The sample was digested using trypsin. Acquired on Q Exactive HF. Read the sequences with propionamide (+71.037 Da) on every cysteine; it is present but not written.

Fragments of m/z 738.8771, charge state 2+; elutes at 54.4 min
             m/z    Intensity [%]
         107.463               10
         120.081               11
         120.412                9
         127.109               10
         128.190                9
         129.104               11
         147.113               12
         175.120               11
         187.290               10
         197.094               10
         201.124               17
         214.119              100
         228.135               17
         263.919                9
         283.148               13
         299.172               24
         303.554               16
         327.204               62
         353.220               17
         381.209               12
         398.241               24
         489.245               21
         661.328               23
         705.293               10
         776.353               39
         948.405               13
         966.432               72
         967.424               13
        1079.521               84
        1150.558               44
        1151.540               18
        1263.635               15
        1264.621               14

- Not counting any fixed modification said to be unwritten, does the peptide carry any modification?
  Yes. Mods: oxidation to kynurenine on W6.

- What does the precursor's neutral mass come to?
  Neutral mass = 2 × (m/z − 1.00728) = 1475.740 Da.

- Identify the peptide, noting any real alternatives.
  * VNLAIW(+3.99)DTAGQER (good)

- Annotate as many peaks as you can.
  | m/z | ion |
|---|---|
| 175.120 | y1 |
| 489.245 | y4 |
| 661.328 | y6 |
| 776.353 | y7 |
| 966.432 | y8 |
| 1079.521 | y9 |
| 1150.558 | y10 |
| 1263.635 | y11 |
| 214.119 | b2 |
| 327.204 | b3 |
| 398.241 | b4 |
| 197.094 | b2-NH3 |
| 228.135 | internal-NL |
| 299.172 | internal-NLA |

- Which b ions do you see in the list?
  b2, b3 and b4.

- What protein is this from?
  Ras-related protein Rab-21 (RAB21, Q17R06), residues 65 to 77.

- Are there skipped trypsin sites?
  Count: 0.

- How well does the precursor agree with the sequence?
  Computed m/z 738.8757, giving +1.9 ppm error.